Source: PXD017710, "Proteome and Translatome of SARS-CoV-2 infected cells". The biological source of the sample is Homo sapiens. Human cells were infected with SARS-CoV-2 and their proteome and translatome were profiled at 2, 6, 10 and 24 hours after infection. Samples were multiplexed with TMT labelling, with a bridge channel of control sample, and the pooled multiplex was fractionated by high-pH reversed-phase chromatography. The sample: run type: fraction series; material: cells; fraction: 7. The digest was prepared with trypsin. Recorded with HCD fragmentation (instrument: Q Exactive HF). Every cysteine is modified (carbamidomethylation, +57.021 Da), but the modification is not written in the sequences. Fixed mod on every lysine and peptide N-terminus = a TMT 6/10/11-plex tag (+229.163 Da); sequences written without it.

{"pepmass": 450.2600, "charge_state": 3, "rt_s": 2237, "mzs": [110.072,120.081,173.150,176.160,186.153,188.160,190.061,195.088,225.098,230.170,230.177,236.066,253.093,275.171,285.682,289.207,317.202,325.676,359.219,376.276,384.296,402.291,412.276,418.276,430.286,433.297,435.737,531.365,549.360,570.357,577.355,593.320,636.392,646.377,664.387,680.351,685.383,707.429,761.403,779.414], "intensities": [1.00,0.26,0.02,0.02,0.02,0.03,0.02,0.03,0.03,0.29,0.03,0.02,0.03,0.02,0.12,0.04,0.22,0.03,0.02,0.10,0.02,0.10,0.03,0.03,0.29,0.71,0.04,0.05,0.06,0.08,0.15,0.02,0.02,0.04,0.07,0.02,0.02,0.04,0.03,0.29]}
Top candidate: SLFSDHGK, probability 0.99
PTMs: only the fixed ones
Calculated mass: 1347.7552 Da
Share of listed intensity explained: 90%
Protein match: Histamine N-methyltransferase (HNMT, P50135)
Neutral mass: 1347.758 Da
Order not shown by the fragments: none
Annotation:
  110.072 Imm-H
  433.297 y2
  430.286 b2
  230.170 whole tag
  779.414 b5
  120.081 Imm-F
  317.202 b1
  577.355 b3
  285.682 y3^2
  376.276 y1
  402.291 a2
  570.357 y3
  664.387 b4
  549.360 a3
  289.207 a1
  646.377 b4-18
  253.093 int. DH
  761.403 b5-18
  225.098 int. DH-28
  195.088 int. HG
  412.276 b2-18
  636.392 a4
  685.383 y4